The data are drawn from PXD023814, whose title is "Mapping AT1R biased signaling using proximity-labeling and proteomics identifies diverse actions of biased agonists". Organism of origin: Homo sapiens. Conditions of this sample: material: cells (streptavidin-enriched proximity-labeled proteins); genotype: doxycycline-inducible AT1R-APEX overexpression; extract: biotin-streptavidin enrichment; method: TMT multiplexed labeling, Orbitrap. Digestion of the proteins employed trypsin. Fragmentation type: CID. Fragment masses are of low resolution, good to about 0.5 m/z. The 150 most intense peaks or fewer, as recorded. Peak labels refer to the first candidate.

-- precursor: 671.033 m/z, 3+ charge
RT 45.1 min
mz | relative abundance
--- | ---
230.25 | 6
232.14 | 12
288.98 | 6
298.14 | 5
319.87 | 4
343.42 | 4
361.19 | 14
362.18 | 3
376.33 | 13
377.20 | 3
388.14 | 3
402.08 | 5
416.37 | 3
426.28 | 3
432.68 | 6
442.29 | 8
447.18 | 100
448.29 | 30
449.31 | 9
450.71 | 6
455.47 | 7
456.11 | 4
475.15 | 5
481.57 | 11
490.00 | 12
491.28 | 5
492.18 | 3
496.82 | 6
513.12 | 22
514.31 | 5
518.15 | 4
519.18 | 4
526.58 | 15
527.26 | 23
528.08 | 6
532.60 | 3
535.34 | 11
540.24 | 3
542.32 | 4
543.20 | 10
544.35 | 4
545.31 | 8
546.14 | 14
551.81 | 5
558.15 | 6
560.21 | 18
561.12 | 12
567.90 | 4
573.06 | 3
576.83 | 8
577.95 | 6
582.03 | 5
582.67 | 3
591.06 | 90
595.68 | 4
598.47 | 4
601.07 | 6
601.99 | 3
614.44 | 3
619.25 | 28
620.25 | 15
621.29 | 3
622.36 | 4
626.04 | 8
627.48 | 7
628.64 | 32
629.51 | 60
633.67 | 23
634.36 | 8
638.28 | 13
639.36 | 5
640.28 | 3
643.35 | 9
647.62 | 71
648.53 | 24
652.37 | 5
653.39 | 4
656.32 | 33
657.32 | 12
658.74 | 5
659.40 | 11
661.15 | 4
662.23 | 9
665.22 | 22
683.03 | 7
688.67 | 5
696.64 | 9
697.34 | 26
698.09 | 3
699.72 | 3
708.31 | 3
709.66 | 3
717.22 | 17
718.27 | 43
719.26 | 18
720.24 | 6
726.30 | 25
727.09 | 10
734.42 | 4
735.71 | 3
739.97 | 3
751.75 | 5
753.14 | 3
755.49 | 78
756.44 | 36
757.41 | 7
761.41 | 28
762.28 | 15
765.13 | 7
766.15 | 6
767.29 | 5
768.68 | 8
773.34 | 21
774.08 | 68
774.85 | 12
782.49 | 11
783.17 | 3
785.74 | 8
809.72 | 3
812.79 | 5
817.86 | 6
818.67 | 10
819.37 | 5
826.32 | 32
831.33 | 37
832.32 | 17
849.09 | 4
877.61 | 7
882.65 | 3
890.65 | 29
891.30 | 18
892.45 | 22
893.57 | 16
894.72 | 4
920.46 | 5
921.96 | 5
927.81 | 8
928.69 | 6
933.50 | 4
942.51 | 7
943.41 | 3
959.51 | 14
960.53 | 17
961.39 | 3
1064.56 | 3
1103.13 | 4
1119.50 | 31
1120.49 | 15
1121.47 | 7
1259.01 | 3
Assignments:
mz,ion
232.14,y2 +GR
361.19,y3 +E
619.25,y5 +EE
718.27,y6 +V
831.33,y7 +L
959.51,y8 +Q
1119.50,y9 +C(cam)
560.21,y9^2+
628.64,y10^2+ +H
442.29,b2 +(tmt)-LV
543.20,b3 +T
656.32,b4 +L
755.49,b5 +V
892.45,b6 +H
527.26,b7^2+ +C(cam)
591.06,b8^2+ +Q
647.62,b9^2+ +L
697.34,b10^2+ +V
761.41,b11^2+ +E
890.65,b13^2+ +EE
665.22,precursor-H2O^3+
362.18,y3 13C
544.35,b3 13C
620.25,y5 13C
657.32,b4 13C
719.26,y6 13C
756.44,b5 13C
832.32,y7 13C
893.57,b6 13C
1120.49,y9 13C
Likeliest peptide: (tmt)-LVTLVHC(cam)QLVEEEGR [almost certain]
PTMs: a TMT 6/10/11-plex tag on the N-terminus and carbamidomethylation on C7
Calculated mass: 2010.0771 Da
Intensity explained: 42%
Bond coverage: 12 of 14
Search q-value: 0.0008
Source protein: Roquin-1 (RC3H1, Q5TC82)
Measured neutral mass: 2010.077 Da